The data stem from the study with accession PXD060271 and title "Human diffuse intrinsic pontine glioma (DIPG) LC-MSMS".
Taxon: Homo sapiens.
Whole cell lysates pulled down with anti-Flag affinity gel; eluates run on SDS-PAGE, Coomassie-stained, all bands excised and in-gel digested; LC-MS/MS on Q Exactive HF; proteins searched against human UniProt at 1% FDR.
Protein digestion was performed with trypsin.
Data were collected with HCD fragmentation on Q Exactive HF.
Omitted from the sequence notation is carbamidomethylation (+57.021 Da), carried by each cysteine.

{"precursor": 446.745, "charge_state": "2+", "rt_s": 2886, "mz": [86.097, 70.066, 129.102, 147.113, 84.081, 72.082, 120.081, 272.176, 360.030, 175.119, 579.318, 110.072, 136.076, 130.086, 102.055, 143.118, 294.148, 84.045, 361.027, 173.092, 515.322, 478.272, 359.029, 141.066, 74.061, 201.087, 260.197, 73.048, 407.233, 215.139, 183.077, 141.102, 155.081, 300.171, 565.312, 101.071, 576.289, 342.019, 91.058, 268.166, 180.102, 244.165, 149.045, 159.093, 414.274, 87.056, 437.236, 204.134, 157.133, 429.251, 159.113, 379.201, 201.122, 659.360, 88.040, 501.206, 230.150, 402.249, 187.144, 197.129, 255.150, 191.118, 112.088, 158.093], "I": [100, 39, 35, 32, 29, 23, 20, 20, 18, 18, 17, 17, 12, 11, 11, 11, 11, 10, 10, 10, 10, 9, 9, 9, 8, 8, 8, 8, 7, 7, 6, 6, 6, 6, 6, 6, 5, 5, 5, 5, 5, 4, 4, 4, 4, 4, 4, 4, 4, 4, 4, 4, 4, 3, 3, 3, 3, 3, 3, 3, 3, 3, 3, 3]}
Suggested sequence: EAITAIM(+15.99)K
Certainty: very high
Runners-up: none found
Molecular formula: C38H69N9O13S
Explained intensity: 47%
Bonds covered: 6 of 7
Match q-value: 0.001
From protein: Zinc finger protein 638 (ZNF638, Q14966)
Residues: 723-730
Observed mass: 891.475 Da
Assignments: 74.061 = immonium T, 84.045 = immonium E-H2O, 84.081 = immonium K-NH3, 86.097 = immonium L/I, 102.055 = a(1), 129.102 = y(1)-H2O, 130.086 = y(1)-NH3, 147.113 = y(1), 173.092 = a(2), 183.077 = b(2)-H2O, 201.087 = b(2), 230.150 = y(2)-CH4SO, 294.148 = y(2), 407.233 = y(3), 414.274 = y(4)-CH4SO, 478.272 = y(4), 515.322 = y(5)-CH4SO, 579.318 = y(5)